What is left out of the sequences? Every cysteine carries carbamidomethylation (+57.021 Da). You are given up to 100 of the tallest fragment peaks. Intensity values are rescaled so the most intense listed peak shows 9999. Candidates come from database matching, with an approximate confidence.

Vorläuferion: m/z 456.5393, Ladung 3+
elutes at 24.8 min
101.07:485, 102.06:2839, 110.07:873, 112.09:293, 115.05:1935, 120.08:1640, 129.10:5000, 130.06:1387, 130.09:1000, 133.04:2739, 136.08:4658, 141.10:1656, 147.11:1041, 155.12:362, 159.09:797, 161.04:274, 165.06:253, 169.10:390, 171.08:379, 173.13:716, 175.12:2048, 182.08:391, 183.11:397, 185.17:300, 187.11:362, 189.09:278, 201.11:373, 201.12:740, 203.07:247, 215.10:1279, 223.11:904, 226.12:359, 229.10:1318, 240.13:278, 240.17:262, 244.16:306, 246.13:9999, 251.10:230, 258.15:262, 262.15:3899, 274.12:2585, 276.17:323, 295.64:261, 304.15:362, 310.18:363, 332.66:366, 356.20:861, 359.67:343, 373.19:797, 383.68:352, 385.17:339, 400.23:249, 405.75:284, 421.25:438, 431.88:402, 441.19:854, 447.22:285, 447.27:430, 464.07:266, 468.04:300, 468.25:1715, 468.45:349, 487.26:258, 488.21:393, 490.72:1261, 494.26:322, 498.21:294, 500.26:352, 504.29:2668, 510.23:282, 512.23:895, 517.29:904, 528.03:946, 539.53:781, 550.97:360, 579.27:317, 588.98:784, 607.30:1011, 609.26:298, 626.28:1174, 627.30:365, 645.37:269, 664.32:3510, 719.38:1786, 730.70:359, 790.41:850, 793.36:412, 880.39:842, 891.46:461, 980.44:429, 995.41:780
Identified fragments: y1 +R 175.12; y2 +S 262.15; y3 +K[GG] 504.29; y4 +C 664.32; y4++ 332.66; y5 +E 793.36; y6 +S 880.39; y7 +D 995.41; y7++ 498.21; b2 +CI 274.12; b3 +V 373.19; b4 +D 488.21; y3-NH3 487.26; a1 133.04; a2 246.13; Imm-E 102.06; Imm-R-NH3 112.09
Peptide: CIVDSECK[GG]SR [99%]
Modifications: a diglycine remnant of ubiquitin on K8
Elemental formula: C52H90N18O21S2
Theoretical neutral mass: 1366.5969 Da
Precursor mass error: -0.6 ppm
Explained intensity: 39%
Bonds covered: 8 of 9
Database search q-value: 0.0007
Precursor neutral mass: 1366.596 Da

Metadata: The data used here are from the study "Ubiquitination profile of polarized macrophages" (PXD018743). Sample from Mus musculus. Recorded for this sample: material: macrophages; treatment: lipopolysaccharide; extract: K-ε-GG ubiquitin remnant peptide enrichment. The proteins were cleaved with trypsin. Spectra from Q Exactive, fragmentation method HCD.